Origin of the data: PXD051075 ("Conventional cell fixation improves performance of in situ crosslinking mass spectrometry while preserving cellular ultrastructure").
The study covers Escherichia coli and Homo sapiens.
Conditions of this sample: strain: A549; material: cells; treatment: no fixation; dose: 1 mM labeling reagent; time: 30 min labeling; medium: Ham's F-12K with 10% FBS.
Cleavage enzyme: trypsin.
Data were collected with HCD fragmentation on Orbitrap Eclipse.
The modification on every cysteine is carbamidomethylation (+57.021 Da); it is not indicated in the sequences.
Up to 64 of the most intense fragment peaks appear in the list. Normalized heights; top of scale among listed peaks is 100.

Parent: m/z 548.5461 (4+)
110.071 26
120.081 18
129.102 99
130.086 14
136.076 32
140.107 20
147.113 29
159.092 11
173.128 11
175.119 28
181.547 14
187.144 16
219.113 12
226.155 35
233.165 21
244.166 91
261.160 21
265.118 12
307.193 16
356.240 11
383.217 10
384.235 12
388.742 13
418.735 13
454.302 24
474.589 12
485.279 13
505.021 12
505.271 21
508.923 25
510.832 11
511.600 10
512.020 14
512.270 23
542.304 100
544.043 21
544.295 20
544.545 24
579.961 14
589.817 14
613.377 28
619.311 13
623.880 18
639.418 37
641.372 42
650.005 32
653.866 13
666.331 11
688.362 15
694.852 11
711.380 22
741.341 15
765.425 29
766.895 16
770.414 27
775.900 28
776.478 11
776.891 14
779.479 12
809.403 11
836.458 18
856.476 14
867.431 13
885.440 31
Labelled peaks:
mz,ion
542.304,b(6)
129.102,y(1)-H2O
244.166,y(2)
641.372,b(7)
639.418,y(6)
226.155,y(2)-H2O
650.005,b(18)(3+)
885.440,b(9)
147.113,y(1)
775.900,y(13)(2+)
613.377,a(7)
770.414,b(8)
110.071,Imm-H
454.302,y(4)
544.545,precursor-NH3(4+) M+1
711.380,y(12)(2+)
544.043,precursor-H2O(4+)
544.295,precursor-NH3(4+)
766.895,y(13)-H2O(2+)
579.961,b(16)(3+)
589.817,y(10)(2+)
130.086,y(1)-NH3
388.742,y(7)(2+)
485.279,b(5)
867.431,b(9)-H2O
653.866,y(11)(2+)
384.235,b(4)
474.589,y(12)(3+)
356.240,a(4)
776.478,y(7)
159.092,Imm-W
Peptide matches: {"GRGITGVEDKESWHGKPLPK": "99%"}
Elemental formula: C97H155N29O29
Theoretical neutral mass: 2190.1546 Da
Mass error: +0.3 ppm
Matched intensity: 62%
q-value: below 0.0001
Taxon: Homo sapiens
Observed mass: 2190.155 Da
Residues whose order the peaks leave open: G1-I4, E11-W13, G15-K16, P17-L18